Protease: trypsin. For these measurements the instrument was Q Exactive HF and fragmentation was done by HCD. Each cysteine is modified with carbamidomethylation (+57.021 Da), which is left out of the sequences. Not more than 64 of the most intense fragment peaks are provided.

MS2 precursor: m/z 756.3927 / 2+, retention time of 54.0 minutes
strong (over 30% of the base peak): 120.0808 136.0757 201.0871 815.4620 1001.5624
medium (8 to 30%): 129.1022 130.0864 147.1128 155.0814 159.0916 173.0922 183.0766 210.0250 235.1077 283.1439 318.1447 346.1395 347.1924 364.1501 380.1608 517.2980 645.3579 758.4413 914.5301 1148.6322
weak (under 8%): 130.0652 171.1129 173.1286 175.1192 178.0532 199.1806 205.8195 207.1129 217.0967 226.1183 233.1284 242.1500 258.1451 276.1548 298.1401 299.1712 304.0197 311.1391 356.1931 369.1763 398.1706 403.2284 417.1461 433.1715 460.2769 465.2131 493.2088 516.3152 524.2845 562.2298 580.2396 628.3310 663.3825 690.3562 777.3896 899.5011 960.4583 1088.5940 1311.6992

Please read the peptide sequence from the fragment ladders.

The 2+ precursor at m/z 756.3927 corresponds to a neutral mass of 1510.771 Da.

y series from the C-terminal end, starting value H2O + H+ (19.018):
y1 147.1128: +128.0950 = K
y2 276.1548: +129.0420 = E
y3 347.1924: +71.0376 = A
y4 460.2769: +113.0845 = L/I
y5 517.2980: +57.0211 = G
y6 645.3579: +128.0599 = Q
y7 758.4413: +113.0834 = L/I
y8 815.4620: +57.0207 = G
y9 914.5301: +99.0681 = V
y10 1001.5624: +87.0323 = S
y11 1148.6322: +147.0698 = F
y12 1311.6992: +163.0670 = Y
MH+ exceeds the last y ion by 200.08, corresponding to maybe A + E; order not shown

We read the b series from the N-terminus, starting from a proton (1.007):
b2 201.0871: +200.0798 = maybe A + E; order not shown
b3 364.1501: +163.0630 = Y

So far the sequence reads {200.0798}YFSVGLQGLAEK, with masses in place of the unread parts. Each L may be isoleucine.

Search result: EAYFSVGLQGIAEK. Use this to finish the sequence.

200.0798 = EA (calculated 200.080)
The peptide's calculated mass is 1510.767 Da.

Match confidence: 99%
Assignments:
- 147.1128: y1
- 276.1548: y2
- 347.1924: y3
- 460.2769: y4
- 517.2980: y5
- 645.3579: y6
- 758.4413: y7
- 815.4620: y8
- 914.5301: y9
- 1001.5624: y10
- 1148.6322: y11
- 1311.6992: y12
- 201.0871: b2
- 364.1501: b3
- 129.1022: y1-H2O
- 130.0864: y1-NH3
- 258.1451: y2-H2O
- 628.3310: y6-NH3
- 183.0766: b2-H2O
- 346.1395: b3-H2O
- 493.2088: b4-H2O
- 580.2396: b5-H2O
- 173.0922: a2
- 171.1129: int GL
- 207.1129: int AY-CO
- 235.1077: int AY
- 242.1500: int LQ
- 283.1439: int YF-CO
- 299.1712: int GLQ
- 311.1391: int YF
- 356.1931: int GLQG
- 380.1608: int YFS-H2O
- 398.1706: int YFS
- 120.0808: immonium F
- 136.0757: immonium Y